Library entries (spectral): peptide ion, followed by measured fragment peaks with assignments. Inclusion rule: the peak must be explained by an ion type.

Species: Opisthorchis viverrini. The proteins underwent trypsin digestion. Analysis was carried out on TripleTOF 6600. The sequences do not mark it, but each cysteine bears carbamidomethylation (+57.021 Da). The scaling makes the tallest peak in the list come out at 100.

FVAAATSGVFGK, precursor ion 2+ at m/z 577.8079
m/z 1007.562 (I=8) y11+ / m/z 908.489 (I=100) y10+ / m/z 837.442 (I=43) y9+ / m/z 766.405 (I=35) y8+ / m/z 695.378 (I=17) y7+ / m/z 594.328 (I=19) y6+ / m/z 507.286 (I=9) y5+ / m/z 460.253 (I=10) b5+ / m/z 450.277 (I=5) y4+ / m/z 389.226 (I=11) b4+ /
m/z 351.207 (I=15) y3+ / m/z 318.180 (I=23) b3+ / m/z 247.147 (I=40) b2+ / m/z 219.149 (I=62) a2+ / m/z 171.115 (I=7) VA internal / m/z 129.103 (I=8) y1-H2O+ / m/z 120.078 (I=14) imm(F)
Conf.: fairly high

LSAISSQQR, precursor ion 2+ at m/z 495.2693
m/z 789.429 (I=49) y7+ / m/z 718.383 (I=57) y6+ / m/z 605.307 (I=100) y5+ / m/z 518.266 (I=41) y4+ / m/z 486.264 (I=24) parent-H2O++ / m/z 272.163 (I=33) b3+ / m/z 254.146 (I=49) b3-H2O+ / m/z 201.120 (I=35) b2+ / m/z 183.115 (I=16) b2-H2O+ / m/z 173.130 (I=24) a2+ /
m/z 159.077 (I=18) SA internal
Conf.: high

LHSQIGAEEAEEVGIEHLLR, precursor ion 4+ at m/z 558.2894
m/z 1194.643 (I=34) y10+ / m/z 1065.606 (I=10) y9+ / m/z 936.575 (I=29) y8+ / m/z 837.489 (I=100) y7+ / m/z 836.442 (I=24) b8+ / m/z 818.414 (I=14) b8-H2O+ / m/z 780.488 (I=11) y6+ / m/z 762.388 (I=19) y13++ / m/z 707.396 (I=29) b7+ / m/z 667.376 (I=19) y5+ /
m/z 650.373 (I=14) y5-NH3+ / m/z 636.343 (I=35) b6+ / m/z 633.353 (I=54) y11++ / m/z 588.815 (I=19) y10-H2O++ / m/z 533.313 (I=19) y9++ / m/z 468.783 (I=27) y8++ / m/z 466.237 (I=20) b4+ / m/z 401.291 (I=11) y3+ / m/z 259.095 (I=21) EE internal
Conf.: high

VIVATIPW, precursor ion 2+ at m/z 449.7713
m/z 579.382 (I=15) b6-H2O+ / m/z 484.318 (I=24) b5+ / m/z 466.302 (I=35) b5-H2O+ / m/z 383.268 (I=10) b4+ / m/z 312.232 (I=18) b3+ / m/z 302.147 (I=100) y2+ / m/z 213.160 (I=35) b2+
Conf.: high

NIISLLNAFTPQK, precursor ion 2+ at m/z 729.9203
m/z 1231.704 (I=33) y11+ / m/z 1118.613 (I=72) y10+ / m/z 1087.608 (I=6) b10+ / m/z 1031.575 (I=25) y9+ / m/z 918.503 (I=27) y8+ / m/z 839.503 (I=8) b8+ / m/z 805.416 (I=69) y7+ / m/z 691.371 (I=15) y6+ / m/z 654.427 (I=28) b6+ / m/z 620.340 (I=14) y5+ /
m/z 541.325 (I=7) b5+ / m/z 523.328 (I=13) b5-H2O+ / m/z 428.241 (I=18) b4+ / m/z 341.216 (I=45) b3+ / m/z 228.134 (I=45) b2+ / m/z 226.117 (I=16) PQ internal / m/z 200.139 (I=100) a2+
Conf.: high